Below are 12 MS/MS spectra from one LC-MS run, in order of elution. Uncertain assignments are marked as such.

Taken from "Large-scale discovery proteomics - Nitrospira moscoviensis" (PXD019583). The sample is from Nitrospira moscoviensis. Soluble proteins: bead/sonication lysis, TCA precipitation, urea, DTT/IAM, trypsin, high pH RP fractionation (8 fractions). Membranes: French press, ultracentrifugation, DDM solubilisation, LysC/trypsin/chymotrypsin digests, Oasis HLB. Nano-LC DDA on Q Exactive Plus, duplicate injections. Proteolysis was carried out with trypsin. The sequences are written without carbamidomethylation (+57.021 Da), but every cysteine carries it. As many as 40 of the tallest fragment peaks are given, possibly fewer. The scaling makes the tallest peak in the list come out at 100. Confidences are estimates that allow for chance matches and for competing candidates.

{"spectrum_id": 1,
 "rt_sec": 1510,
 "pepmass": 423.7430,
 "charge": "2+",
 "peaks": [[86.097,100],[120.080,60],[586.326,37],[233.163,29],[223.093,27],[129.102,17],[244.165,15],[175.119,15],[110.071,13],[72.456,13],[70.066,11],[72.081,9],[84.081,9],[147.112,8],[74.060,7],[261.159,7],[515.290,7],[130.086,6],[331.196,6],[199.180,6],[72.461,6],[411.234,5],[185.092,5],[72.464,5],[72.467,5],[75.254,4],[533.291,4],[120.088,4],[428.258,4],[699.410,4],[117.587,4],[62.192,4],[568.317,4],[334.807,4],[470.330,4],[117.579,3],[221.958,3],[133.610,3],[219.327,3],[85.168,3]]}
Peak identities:
70.066	P immonium
86.097	L/I immonium
120.080	F immonium
175.119	y_1
185.092	internal SP
233.163	a_2
261.159	b_2
411.234	y_3-NH3
428.258	y_3
515.290	y_4
568.317	y_5-H2O
586.326	y_5
699.410	y_6
Ranking: {"FLASPK[+27.9949]R": "highly likely, 90%"}
Molecular formula: C39H63N11O10
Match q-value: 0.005
Taxon: Nitrospira moscoviensis
Residues the ladder does not order: P5-K6

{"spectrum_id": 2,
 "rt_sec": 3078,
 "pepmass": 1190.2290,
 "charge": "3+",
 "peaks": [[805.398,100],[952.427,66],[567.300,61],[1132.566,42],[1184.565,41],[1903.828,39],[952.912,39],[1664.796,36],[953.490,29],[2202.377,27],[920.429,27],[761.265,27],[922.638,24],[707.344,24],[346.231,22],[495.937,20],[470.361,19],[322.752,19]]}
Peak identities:
567.300	y_5
805.398	y_7
920.429	y_8
952.427	y_18++
953.490	b_8
1132.566	y_10
1903.828	y_18
Ranking: {"FVQALQHEHLTCAKPGCGGPMDVIDHTPHSAR isolated at M+2": "about even, 60%"}

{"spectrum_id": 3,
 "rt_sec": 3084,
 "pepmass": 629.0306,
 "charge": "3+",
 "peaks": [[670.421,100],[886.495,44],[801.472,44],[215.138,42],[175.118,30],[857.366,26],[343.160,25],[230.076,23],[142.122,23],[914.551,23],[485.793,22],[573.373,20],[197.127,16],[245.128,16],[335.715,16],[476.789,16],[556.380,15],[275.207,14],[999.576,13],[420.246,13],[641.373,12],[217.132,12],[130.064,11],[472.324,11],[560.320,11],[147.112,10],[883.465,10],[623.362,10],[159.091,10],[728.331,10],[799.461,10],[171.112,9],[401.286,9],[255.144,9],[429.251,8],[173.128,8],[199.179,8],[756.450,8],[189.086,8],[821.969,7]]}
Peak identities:
175.118	y_1
215.138	a_2
217.132	internal PF-CO
245.128	internal PF
335.715	y_6++
401.286	y_3
472.324	y_4
573.373	y_5
623.362	b_5-H2O
641.373	b_5
670.421	y_6
799.461	y_7
886.495	y_8
999.576	y_9
Ranking: {"EINRKPFISEPTALIR isolated at M+1": "highly likely, 90%"}
Molecular formula: C85H142N24O24
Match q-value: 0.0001
Taxon: Nitrospira moscoviensis
Residues the ladder does not order: E1-K5, P6-F7

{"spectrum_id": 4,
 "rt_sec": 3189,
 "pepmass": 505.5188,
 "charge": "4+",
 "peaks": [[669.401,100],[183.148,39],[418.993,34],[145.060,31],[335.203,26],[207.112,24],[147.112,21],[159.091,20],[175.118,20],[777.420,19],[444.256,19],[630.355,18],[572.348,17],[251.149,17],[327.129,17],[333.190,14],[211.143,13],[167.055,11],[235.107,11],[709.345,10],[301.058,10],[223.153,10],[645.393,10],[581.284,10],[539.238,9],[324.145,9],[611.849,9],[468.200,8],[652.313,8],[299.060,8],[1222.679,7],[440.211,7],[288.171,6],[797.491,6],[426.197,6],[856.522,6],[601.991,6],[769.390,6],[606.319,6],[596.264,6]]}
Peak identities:
145.060	b_2
175.118	y_1
327.129	internal PND
335.203	y_7++
426.197	internal PNDV
440.211	internal IPND
468.200	internal GCIH
572.348	y_6
611.849	y_12++
669.401	y_7
797.491	y_8
1222.679	y_12
Ranking: {"SGAGCIHIPNDVKPGGGLLR isolated at M+1": "highly likely, 90%"}
Molecular formula: C86H144N28O26S
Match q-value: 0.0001
Taxon: Nitrospira moscoviensis
Residues the ladder does not order: S1-G2, A3-I8, P9-V12, G15-L19

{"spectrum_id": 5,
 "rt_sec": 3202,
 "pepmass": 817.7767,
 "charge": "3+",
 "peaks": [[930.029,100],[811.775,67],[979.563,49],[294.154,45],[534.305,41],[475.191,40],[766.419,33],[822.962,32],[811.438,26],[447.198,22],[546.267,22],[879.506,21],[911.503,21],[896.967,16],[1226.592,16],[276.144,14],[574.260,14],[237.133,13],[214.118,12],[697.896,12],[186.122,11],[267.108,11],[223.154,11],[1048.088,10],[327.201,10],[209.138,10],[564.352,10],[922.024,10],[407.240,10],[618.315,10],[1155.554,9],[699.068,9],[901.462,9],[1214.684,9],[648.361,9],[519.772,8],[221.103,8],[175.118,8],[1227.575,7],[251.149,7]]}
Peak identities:
175.118	y_1
209.138	internal HV-CO
223.154	internal IH-CO
237.133	internal HV
251.149	internal IH
267.108	internal EH
475.191	b_4-H2O
519.772	b_9-H2O++
534.305	y_10++
574.260	b_5-H2O
648.361	y_12++
697.896	y_13++
699.068	y_19+++
766.419	y_14++
811.438	parent-H2O+++
811.775	parent-NH3+++
822.962	y_15++
879.506	y_16++
901.462	b_8-H2O
911.503	y_9
930.029	y_17++
979.563	y_18++
1048.088	y_19++
Ranking: {"EPEHVTLIHVIDRPAIQAAQGR isolated at M+1": "almost certain, 99%"}
Molecular formula: C107H176N34O32
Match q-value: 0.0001
Taxon: Nitrospira moscoviensis
Residues the ladder does not order: E1-E3, I11-D12, P14-G21

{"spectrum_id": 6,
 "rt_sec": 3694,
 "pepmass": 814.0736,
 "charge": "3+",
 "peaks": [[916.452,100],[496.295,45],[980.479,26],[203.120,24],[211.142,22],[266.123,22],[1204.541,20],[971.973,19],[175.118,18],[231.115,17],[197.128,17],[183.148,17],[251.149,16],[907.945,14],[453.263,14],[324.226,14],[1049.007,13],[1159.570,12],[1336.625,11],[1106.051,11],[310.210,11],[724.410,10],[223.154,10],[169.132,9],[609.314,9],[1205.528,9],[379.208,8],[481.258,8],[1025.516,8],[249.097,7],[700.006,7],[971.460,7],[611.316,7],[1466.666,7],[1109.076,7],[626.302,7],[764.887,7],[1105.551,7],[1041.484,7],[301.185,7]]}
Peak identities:
175.118	y_1
183.148	internal PL-CO
203.120	a_2
211.142	internal PL
223.154	internal IH-CO
231.115	b_2
251.149	internal IH
266.123	internal HQ
379.208	internal IHQ
453.263	a_4
481.258	b_4
496.295	y_4
609.314	b_5
611.316	y_5
724.410	y_6
907.945	y_17-NH3++
916.452	y_17++
971.973	y_18-NH3++
980.479	y_18++
1049.007	y_19++
1105.551	y_20++
1106.051	y_20++ isotope
Ranking: {"VMIHQPLGGFQGQATEIDIHAR, carrying a sodium ion in place of a proton (+21.982 Da) at an undetermined site": "about even, 40%"}

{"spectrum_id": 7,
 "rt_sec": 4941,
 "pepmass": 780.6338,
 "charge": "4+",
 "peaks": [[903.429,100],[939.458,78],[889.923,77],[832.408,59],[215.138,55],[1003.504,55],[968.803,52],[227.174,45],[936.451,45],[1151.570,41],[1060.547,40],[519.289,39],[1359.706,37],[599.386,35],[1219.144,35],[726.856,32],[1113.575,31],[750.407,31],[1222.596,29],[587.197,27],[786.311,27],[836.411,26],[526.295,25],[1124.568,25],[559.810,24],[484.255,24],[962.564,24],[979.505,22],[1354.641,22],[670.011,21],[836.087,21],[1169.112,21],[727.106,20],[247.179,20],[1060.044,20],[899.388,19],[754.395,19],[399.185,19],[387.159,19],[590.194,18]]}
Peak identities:
215.138	b_2
399.185	internal PVSD
519.289	y_5
726.856	y_26++++
727.106	y_26++++ isotope
832.408	y_15++
889.923	y_16++
903.429	y_24+++
939.458	y_17++
968.803	y_26+++
1003.504	y_18++
1060.044	y_19++
1060.547	y_19++ isotope
1124.568	y_20++
1354.641	y_24++
Ranking: {"ITPVSDEEEIKVDTAMICSLRPDSTGVR isolated at M+1": "highly likely, 90%"}
Molecular formula: C130H220N36O48S2
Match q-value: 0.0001
Taxon: Nitrospira moscoviensis
Residues the ladder does not order: I1-T2, P3-V4, S5-E8, T14-D23, S24-R28

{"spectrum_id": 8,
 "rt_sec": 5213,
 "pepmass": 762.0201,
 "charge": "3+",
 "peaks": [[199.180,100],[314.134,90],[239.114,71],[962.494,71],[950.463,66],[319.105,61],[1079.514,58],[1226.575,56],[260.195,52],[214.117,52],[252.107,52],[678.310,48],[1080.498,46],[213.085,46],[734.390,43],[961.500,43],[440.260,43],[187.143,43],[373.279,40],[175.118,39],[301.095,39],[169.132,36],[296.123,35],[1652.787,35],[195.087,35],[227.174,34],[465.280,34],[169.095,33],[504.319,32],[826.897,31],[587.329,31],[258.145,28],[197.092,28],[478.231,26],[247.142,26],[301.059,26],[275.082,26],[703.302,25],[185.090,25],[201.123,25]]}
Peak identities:
197.092	b_2-NH3
214.117	b_2
258.145	internal SAV
296.123	internal PDT-H2O
301.095	internal CSA-H2O
314.134	internal PDT
319.105	internal CSA
440.260	y_4
587.329	y_5
734.390	y_6
826.897	y_14++
950.463	y_8
1079.514	y_9
1226.575	y_10
1652.787	y_14
Ranking: {"VNCSAVPDTLFESEFFGHVK isolated at M+1": "more likely than not, 80%", "VN[+0.9840]CSAVPDTLFESEFFGHVK": "less likely, 10%"}
Either deamidation, or the instrument picked a heavier isotope.
Taxon: Nitrospira moscoviensis

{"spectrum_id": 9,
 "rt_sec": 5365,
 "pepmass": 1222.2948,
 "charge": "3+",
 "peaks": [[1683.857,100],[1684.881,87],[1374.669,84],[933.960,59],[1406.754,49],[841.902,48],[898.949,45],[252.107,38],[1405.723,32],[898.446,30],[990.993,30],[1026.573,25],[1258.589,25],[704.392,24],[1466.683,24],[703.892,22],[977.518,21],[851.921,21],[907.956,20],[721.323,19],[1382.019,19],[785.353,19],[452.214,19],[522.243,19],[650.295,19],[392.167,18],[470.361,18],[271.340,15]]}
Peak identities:
252.107	b_2
392.167	y_3
522.243	b_6
650.295	b_8
721.323	b_15++
785.353	b_16++
841.902	b_17++
898.446	b_18++
898.949	b_18++ isotope
933.960	b_19++
1374.669	y_12
1683.857	y_15
Ranking: {"NHGAAAGATLEHSHSQLIALPIVPTSVINEIEGCR isolated at M+2": "highly likely, 90%"}
Molecular formula: C157H256N48O51S
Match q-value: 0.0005
Taxon: Nitrospira moscoviensis
Residues the ladder does not order: N1-H2, G3-A6, G7-A8, T9-S15, P21-V23, P24-E32, G33-R35

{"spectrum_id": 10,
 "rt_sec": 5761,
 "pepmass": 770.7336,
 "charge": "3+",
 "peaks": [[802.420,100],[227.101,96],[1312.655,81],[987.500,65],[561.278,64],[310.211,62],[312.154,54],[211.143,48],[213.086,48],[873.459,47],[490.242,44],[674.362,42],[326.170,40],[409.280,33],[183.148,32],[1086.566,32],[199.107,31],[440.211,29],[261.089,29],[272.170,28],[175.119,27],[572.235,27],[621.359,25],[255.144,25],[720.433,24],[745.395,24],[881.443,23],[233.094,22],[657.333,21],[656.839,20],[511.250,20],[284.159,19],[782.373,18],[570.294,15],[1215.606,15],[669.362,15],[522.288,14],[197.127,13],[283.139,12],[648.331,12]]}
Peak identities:
175.119	y_1
197.127	internal VP
199.107	internal EP-CO
213.086	internal PD
227.101	internal EP
233.094	a_2
255.144	y_2-NH3
261.089	b_2
272.170	y_2
312.154	internal PDV
326.170	internal VPE
409.280	internal LVVP
440.211	internal PEVN
490.242	y_4
511.250	internal PEVNA
561.278	y_5
572.235	b_5
656.839	y_13++
657.333	y_6-NH3
674.362	y_6
745.395	y_7
802.420	y_8
873.459	y_9
987.500	y_10
1086.566	y_11
1215.606	y_12
1312.655	y_13
Ranking: {"MEPDVP[+15.9949]LVVPEVNAGALASMPR isolated at M+2": "about even, 60%", "MEPDVPLVVP[+15.9949]EVNAGALASMPR isolated at M+2": "less likely, 20%"}
Positional isomers that this scan does not fully resolve.
Taxon: Nitrospira moscoviensis

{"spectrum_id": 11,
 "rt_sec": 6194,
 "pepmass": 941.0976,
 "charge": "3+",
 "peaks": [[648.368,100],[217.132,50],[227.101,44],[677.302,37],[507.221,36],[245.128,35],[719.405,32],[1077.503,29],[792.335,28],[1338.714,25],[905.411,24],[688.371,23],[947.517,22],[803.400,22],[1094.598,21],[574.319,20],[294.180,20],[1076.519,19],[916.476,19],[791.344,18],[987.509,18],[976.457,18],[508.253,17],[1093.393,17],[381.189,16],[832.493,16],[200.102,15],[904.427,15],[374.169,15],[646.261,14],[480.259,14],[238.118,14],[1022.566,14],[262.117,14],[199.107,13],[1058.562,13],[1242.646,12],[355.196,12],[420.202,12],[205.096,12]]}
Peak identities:
205.096	b_2
262.117	b_3
420.202	y_4
480.259	a_5
508.253	b_5
677.302	y_7
792.335	y_8
905.411	y_9
976.457	y_10
1077.503	y_11
Ranking: {"GFGFVEM[+15.9949]SSDSEAQAAITALN[+0.9840]GAEMGGR isolated at M+1": "more likely than not, 70%", "GFGFVEM[+15.9949]SSDSEAQAAITALNGAEMGGR isolated at M+2": "less likely, 20%"}
Either deamidation, or the instrument picked a heavier isotope.
Taxon: Nitrospira moscoviensis

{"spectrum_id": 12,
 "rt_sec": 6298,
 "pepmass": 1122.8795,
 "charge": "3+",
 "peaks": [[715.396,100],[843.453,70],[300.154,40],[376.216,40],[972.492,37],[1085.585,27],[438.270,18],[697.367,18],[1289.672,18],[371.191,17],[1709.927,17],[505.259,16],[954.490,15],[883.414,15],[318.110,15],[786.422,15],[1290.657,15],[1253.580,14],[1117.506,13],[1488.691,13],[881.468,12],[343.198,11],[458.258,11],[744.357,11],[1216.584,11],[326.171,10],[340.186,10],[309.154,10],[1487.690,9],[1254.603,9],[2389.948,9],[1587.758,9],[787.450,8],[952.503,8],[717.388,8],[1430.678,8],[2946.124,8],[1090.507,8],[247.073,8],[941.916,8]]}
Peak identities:
300.154	b_3
340.186	internal PLE
343.198	a_4
371.191	b_4
376.216	y_4
505.259	y_5
715.396	y_7
786.422	y_8
843.453	y_9
881.468	b_10
952.503	b_11
954.490	y_10-H2O
972.492	y_10
1085.585	y_11
1253.580	b_14
1289.672	y_13
1487.690	b_16
1488.691	b_16 isotope
Ranking: {"LDAAPAGTALAEGDYAVVDM[+15.9949]EGFLEGAPLEGTAK isolated at M+1": "highly likely, 90%"}
Molecular formula: C147H229N35O53S
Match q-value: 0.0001
Taxon: Nitrospira moscoviensis
Residues the ladder does not order: L1-A3, P5-L10, E12-D14, Y15-A16, V17-E21, G22-F23, P28-L29, G31-K34